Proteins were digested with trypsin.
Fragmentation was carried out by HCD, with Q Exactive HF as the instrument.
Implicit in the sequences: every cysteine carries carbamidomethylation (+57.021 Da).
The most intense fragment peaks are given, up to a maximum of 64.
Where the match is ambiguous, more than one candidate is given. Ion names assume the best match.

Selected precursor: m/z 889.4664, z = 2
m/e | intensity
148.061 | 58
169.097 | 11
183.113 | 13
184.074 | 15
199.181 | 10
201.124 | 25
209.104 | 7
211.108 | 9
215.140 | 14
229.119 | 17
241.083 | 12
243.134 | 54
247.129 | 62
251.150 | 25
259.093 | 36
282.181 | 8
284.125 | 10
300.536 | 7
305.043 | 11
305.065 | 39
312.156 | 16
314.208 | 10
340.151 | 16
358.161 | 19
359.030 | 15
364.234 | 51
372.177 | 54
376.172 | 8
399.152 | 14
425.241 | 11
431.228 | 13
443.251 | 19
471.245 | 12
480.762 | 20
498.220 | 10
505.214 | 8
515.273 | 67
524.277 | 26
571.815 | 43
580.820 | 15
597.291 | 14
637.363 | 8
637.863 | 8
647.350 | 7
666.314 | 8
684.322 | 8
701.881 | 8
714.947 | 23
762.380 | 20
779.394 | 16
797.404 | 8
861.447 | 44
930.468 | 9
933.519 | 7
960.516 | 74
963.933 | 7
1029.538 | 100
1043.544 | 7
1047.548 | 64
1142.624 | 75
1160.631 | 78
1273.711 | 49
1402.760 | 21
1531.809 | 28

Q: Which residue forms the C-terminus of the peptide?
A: Glutamate, symbol E.

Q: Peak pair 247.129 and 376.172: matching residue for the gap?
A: The spacing of 129.043 matches glutamate (E), whose residue mass is 129.043.

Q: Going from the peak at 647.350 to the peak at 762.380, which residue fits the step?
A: The spacing of 115.030 matches aspartate (D), whose residue mass is 115.027.

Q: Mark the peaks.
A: {"148.061": "y1", "247.129": "y2", "376.172": "y3", "505.214": "y4", "251.150": "b2", "364.234": "b3", "647.350": "b6", "762.380": "b7", "861.447": "b8", "431.228": "b8²⁺", "960.516": "b9", "480.762": "b9²⁺", "1047.548": "b10", "524.277": "b10²⁺", "1160.631": "b11", "580.820": "b11²⁺", "1273.711": "b12", "637.363": "b12²⁺", "1402.760": "b13", "701.881": "b13²⁺", "1531.809": "b14", "229.119": "y2-H2O", "358.161": "y3-H2O", "1029.538": "b10-H2O", "515.273": "b10-H2O²⁺", "1142.624": "b11-H2O", "571.815": "b11-H2O²⁺", "169.097": "PA internal", "183.113": "SI-H2O internal", "201.124": "SI internal", "215.140": "IE-CO internal", "241.083": "EE-H2O internal", "243.134": "IE internal", "259.093": "EE internal", "282.181": "LPA internal", "284.125": "PAD internal", "314.208": "SII internal", "372.177": "IEE internal", "399.152": "PADD internal", "443.251": "SIIE internal", "471.245": "IEEV internal", "498.220": "PADDV internal", "597.291": "PADDVV internal", "637.863": "b12²⁺ 13C"}

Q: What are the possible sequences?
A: LHLPADDVVSIIEEVE
ID confidence: very strong, 99%

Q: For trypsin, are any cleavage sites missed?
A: No, none.

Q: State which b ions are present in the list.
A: b2, b3, b6, b7, b8, b9, b10, b11, b12, b13 and b14.

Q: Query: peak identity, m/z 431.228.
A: It is b8²⁺ at m/z 431.228: the first 8 residues (LHLPADDV), charge 2+.